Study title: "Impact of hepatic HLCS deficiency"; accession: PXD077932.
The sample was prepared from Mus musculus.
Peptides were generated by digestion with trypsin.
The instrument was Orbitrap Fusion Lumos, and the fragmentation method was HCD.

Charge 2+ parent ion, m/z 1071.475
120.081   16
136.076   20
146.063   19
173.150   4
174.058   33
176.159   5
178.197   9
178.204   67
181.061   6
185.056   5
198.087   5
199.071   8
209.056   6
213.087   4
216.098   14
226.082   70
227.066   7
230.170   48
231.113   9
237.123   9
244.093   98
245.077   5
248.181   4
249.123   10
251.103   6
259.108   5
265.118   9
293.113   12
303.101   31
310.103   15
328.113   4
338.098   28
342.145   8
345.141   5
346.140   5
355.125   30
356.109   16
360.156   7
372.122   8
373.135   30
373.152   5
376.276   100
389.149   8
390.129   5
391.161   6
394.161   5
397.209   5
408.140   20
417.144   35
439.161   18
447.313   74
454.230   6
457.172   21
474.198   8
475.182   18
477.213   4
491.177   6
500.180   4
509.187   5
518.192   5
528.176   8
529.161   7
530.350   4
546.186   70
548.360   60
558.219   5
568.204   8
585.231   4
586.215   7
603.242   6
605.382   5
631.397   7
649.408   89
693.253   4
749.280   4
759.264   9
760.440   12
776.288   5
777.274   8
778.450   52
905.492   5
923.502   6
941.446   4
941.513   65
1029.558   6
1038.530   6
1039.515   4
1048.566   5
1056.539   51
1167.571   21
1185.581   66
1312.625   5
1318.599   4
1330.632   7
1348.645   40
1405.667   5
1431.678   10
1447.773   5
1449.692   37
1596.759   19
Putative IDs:
- [+42.0106]-MENEFTYEDYETTAK[+229.1629] | 99%
Mods: acetylation on the N-terminus and a TMT 6/10/11-plex tag on K15; Molecular formula: C91[13C]4H137N18[15N]O35S; Explained intensity: 77%; Neutral mass: 2140.935 Da
Peak identities:
- 120.081: Imm-F
- 136.076: Imm-Y
- 146.063: a1
- 174.058: b1
- 216.098: internal EN-CO
- 226.082: internal EN-H2O
- 227.066: internal ED-H2O
- 230.170: intact tag
- 231.113: internal FT-H2O
- 237.123: internal TY-CO
- 244.093: internal EN
- 245.077: internal ED
- 249.123: internal FT
- 265.118: internal TY
- 293.113: internal YE
- 303.101: b2
- 355.125: internal ENE-H2O
- 373.135: internal ENE
- 373.152: internal NEF-H2O
- 376.276: y1
- 389.149: a3
- 390.129: internal YED-H2O
- 391.161: internal NEF
- 394.161: internal TYE
- 408.140: internal YED
- 417.144: b3
- 447.313: y2
- 509.187: internal TYED
- 518.192: a4
- 528.176: b4-H2O
- 529.161: b4-NH3
- 530.350: y3-H2O
- 546.186: b4
- 548.360: y3
- 631.397: y4-H2O
- 649.408: y4
- 693.253: b5
- 760.440: y5-H2O
- 776.288: b6-H2O
- 777.274: b6-NH3
- 778.450: y5
- 923.502: y6-H2O
- 941.513: y6
- 1038.530: y7-H2O
- 1039.515: y7-NH3
- 1056.539: y7
- 1167.571: y8-H2O
- 1185.581: y8
- 1330.632: y9-H2O
- 1348.645: y9
- 1431.678: y10-H2O
- 1449.692: y10
- 1596.759: y11